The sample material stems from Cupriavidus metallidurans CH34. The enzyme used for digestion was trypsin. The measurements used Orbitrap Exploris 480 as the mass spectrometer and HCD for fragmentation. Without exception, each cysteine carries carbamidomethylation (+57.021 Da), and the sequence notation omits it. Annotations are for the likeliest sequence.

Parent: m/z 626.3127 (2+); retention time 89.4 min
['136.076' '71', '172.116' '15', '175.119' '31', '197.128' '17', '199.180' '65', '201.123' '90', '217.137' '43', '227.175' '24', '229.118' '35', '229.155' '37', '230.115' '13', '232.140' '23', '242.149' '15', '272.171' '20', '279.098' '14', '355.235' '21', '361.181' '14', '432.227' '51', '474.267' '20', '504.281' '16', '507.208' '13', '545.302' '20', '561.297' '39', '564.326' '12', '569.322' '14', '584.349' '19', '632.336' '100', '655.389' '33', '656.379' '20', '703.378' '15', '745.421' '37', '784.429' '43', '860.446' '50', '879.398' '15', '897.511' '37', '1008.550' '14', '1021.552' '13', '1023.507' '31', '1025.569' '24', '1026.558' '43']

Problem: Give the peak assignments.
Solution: 175.119 y1 | 504.281 y4 | 561.297 y5 | 632.336 y6 | 745.421 y7 | 860.446 y8 | 1023.507 y9 | 229.118 b2 | 507.208 b4 | 201.123 a2 | 242.149 int. IAG | 279.098 int. YD | 136.076 Imm-Y

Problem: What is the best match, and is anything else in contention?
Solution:
1. DLYDIAGEVTR	firm, 99%
Probable co-eluting peptide: LIQLEAAQLPR (2+, m/z 626.37): 227.175 b2 | 272.171 y2 | 355.235 b3 | 584.349 y5 | 655.389 y6 | 784.429 y7 | 897.511 y8 | 1025.569 y9